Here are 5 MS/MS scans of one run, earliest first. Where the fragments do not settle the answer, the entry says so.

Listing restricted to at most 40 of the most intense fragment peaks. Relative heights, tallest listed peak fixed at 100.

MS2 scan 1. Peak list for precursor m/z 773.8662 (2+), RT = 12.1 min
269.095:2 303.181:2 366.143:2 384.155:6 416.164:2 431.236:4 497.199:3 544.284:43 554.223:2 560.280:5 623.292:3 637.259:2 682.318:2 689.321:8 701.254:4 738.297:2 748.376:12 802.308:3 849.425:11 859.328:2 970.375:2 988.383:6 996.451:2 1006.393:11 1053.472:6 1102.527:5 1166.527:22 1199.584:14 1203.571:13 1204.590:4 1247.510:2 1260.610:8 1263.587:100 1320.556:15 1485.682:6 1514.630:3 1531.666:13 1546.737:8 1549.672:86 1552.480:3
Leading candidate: GTQGP(ox)P(ox)GATGFPGSAGR
Match confidence: toss-up, 40%
Marked peaks: 544.284 [y6], 1203.571 [y13], 748.376 [y8], 849.425 [y9], 1546.737 [parent], 1260.610 [y14], 303.181 [y3]

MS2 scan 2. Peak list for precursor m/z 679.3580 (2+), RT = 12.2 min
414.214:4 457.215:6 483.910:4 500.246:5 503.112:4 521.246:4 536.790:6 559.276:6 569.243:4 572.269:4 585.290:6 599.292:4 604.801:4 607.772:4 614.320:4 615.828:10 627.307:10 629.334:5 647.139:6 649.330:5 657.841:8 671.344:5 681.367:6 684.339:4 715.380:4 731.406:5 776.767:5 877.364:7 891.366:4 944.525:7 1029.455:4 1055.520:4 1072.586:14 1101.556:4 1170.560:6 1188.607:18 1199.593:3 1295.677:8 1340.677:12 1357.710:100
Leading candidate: (cam)-IDQNVEELKGR
Match confidence: long shot, 30%
Also possible: ID(cam)QNVEELKGR (long shot, 5%)
Positional isomers that this scan does not fully resolve.
Marked peaks under the best match: 1357.710 [parent], 1072.586 [y9], 627.307 [b5], 944.525 [y8], 585.290 [y10-H2O++], 1170.560 [y10-NH3], 536.790 [y9++], 731.406 [y6]

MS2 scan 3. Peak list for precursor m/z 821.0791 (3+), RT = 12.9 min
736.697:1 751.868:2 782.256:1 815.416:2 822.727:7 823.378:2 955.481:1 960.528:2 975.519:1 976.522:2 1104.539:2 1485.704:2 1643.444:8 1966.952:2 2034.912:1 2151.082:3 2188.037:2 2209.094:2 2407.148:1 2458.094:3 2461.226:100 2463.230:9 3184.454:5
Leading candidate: unknown

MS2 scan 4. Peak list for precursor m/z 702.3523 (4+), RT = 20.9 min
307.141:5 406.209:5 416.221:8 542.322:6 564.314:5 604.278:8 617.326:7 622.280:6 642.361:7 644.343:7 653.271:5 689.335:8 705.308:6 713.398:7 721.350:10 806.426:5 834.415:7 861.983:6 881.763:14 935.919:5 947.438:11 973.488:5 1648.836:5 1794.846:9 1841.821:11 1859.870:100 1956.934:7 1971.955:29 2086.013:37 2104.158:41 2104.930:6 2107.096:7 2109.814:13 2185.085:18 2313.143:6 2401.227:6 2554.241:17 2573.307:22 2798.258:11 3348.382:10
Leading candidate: YAATSQVLLPSKDVM(ox)QGTDE(me)HVVC(cam)K
Match confidence: long shot, 10%
Also possible: YAATSQVLLPSKD(me)VM(ox)QGTDEHVVC(cam)K (long shot, 10%); YAATSQVLLPSKDVM(ox)QGTD(me)EHVVC(cam)K (long shot, 10%); YAATSQVLLPSK(me)DVM(ox)QGTDEHVVC(cam)K (long shot, 5%)
Positional isomers that this scan does not fully resolve.
Marked peaks under the best match: 1859.870 [y16], 2086.013 [y18], 2185.085 [y19], 2554.241 [y23-H2O], 881.763 [y24+++], 1841.821 [y16-H2O], 721.350 [b7], 834.415 [y22+++], 622.280 [b6], 2313.143 [y20], 406.209 [y3], 307.141 [y2]

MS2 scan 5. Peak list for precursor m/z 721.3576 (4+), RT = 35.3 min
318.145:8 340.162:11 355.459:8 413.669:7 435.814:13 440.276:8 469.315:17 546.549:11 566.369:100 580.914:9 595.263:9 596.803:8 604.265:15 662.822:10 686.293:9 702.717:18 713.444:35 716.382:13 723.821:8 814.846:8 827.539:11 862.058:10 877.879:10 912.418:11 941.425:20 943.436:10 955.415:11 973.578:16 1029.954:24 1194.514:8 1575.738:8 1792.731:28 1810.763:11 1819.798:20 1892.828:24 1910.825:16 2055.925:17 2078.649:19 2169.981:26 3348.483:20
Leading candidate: THTC(cam)PPC(cam)PAPELLGGPSVFLFPPKPK with a calcium ion in place of two protons (+37.947 Da); the site is not settled
Match confidence: toss-up, 40%
Marked peaks: 566.369 [y5], 713.444 [y6], 1792.731 [b17-H2O], 2169.981 [b20], 469.315 [y4], 973.578 [y8], 955.415 [b18++], 1810.763 [b17], 340.162 [b3]

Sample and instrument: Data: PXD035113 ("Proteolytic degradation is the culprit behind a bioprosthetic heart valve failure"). The biological material was derived from Homo sapiens. Protein cleavage by trypsin. Spectra from maXis.